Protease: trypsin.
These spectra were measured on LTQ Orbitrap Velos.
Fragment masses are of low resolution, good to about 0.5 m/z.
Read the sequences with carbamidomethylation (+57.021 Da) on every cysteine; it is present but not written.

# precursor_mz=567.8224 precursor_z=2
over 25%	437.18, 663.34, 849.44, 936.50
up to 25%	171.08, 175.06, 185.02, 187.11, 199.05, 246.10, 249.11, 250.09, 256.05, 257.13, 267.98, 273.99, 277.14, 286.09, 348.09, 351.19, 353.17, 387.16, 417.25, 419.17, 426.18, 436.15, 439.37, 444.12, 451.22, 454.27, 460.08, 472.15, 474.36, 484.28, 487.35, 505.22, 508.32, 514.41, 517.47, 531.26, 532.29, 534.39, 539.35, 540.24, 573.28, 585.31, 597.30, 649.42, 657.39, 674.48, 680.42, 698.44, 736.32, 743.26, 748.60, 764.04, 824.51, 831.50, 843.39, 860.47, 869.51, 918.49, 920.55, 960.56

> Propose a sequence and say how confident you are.
TPSWLIYVR
Estimated confidence: confident, 99%
Not ruled out: -

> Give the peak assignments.
y_5: 663.34
y_3: 437.18
y_7: 936.50
y_6: 849.44
y_2: 273.99
b_6: 698.44
b_4-H2O: 454.27
b_4: 472.15
y_1: 175.06
b_2: 199.05
y_4-H2O: 532.29
b_5: 585.31
b_3: 286.09
b_3-H2O: 267.98
y_2-NH3: 257.13
y_7-H2O: 918.49
b_6-H2O: 680.42
a_2: 171.08
a_4: 444.12
y_3-H2O: 419.17
b_7-H2O: 843.39
b_8: 960.56